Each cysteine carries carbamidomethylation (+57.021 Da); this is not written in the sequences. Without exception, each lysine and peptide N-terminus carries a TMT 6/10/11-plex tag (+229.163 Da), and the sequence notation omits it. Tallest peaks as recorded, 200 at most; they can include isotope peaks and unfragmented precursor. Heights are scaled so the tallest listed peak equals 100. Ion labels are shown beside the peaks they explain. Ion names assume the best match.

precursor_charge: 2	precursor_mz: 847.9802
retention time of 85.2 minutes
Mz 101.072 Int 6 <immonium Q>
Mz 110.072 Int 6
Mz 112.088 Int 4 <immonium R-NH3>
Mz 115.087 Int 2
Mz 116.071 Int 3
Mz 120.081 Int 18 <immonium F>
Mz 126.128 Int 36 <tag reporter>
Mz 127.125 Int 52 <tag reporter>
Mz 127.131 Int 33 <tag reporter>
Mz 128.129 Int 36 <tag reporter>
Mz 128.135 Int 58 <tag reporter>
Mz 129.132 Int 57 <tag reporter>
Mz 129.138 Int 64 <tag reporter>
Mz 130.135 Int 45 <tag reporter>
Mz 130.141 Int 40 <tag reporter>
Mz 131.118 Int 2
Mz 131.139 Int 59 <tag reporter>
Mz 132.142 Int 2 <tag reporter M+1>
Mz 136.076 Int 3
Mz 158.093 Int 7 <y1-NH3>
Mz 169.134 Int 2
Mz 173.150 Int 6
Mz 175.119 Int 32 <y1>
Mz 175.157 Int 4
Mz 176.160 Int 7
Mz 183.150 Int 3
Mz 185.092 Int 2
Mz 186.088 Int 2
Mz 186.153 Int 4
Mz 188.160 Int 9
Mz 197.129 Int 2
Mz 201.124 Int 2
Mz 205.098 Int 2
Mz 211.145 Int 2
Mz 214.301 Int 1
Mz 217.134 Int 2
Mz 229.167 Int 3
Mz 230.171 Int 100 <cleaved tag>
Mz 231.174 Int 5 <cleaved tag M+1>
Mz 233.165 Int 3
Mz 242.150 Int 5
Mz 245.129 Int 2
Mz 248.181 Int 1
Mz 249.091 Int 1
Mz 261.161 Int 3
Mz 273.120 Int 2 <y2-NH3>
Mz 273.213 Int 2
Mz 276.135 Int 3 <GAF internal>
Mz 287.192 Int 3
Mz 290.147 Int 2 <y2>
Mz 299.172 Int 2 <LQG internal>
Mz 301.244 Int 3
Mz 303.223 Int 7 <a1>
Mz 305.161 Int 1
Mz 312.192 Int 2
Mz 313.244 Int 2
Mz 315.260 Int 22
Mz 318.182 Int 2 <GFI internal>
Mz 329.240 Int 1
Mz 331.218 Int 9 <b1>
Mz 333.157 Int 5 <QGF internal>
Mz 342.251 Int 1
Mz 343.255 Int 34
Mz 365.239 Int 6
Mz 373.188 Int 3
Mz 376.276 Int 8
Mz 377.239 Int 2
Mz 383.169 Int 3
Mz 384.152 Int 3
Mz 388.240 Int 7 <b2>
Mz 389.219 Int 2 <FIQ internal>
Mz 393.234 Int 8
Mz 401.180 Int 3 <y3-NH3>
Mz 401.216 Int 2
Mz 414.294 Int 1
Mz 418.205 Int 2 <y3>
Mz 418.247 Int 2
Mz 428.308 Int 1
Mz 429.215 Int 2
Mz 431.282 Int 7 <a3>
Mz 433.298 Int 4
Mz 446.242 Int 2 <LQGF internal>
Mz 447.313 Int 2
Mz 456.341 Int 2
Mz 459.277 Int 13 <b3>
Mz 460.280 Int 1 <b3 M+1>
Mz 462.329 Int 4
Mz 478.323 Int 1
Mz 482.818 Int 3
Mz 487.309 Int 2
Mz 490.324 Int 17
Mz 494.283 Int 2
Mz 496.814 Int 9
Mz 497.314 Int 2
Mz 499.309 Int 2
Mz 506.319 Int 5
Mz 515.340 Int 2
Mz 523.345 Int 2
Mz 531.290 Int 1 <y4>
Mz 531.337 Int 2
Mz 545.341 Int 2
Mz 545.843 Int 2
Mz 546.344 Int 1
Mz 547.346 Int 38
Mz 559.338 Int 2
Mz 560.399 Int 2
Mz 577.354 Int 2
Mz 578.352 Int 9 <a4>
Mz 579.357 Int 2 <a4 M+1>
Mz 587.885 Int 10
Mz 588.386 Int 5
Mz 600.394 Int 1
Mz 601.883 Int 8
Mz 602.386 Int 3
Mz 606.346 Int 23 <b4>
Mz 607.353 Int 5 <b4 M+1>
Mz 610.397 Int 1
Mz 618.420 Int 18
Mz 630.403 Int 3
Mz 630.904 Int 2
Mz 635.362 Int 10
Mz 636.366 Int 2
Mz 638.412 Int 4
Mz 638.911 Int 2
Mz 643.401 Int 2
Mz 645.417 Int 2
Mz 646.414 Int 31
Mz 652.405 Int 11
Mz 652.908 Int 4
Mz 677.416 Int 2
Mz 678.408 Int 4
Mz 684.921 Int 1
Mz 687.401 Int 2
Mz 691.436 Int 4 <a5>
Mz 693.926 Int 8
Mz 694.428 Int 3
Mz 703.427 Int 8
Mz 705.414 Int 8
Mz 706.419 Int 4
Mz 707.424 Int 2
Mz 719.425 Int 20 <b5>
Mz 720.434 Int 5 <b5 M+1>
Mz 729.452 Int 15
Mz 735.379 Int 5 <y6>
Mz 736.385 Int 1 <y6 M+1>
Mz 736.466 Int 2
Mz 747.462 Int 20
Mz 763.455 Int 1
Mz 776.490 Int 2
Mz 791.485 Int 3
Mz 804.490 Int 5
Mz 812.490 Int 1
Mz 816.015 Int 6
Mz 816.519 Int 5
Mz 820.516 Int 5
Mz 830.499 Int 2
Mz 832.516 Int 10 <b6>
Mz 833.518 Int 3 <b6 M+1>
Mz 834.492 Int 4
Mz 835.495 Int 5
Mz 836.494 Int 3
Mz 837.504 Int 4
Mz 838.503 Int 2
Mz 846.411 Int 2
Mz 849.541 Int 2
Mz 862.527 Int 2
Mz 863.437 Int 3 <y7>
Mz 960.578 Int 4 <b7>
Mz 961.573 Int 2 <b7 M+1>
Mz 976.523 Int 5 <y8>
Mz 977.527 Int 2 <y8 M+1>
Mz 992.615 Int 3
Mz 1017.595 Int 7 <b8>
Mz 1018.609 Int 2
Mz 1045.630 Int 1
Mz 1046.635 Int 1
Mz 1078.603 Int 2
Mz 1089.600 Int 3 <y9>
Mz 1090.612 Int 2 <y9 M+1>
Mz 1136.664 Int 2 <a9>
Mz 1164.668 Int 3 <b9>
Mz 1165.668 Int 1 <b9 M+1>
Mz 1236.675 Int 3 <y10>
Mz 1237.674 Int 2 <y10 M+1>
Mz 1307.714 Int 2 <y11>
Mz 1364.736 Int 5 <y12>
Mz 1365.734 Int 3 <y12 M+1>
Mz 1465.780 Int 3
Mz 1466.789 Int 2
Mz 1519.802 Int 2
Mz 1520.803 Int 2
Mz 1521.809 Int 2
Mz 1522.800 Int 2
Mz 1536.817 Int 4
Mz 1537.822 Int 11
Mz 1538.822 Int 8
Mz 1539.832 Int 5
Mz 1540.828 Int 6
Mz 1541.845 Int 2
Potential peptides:
1. TGAFLLQGFIQDR (prob. 99%)
PTMs: only the fixed ones
Chemical formula: C75[13C]4H124N19[15N]O21
Theoretical neutral mass: 1693.9354 Da
Share of listed intensity explained: 58%

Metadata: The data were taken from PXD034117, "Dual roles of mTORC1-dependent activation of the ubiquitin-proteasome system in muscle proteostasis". The biological source of the sample is Mus musculus. Proteomics of mouse muscle with chronic mTORC1 stimulation through muscle-specific Tsc1 deletion, with or without PKB/Akt stimulation, compared with controls. The study tests how mTORC1 drives ubiquitin-proteasome system stimulation and muscle atrophy. Recorded for this sample: material: skeletal muscle. Cleavage enzyme: trypsin. Acquired on Q Exactive HF.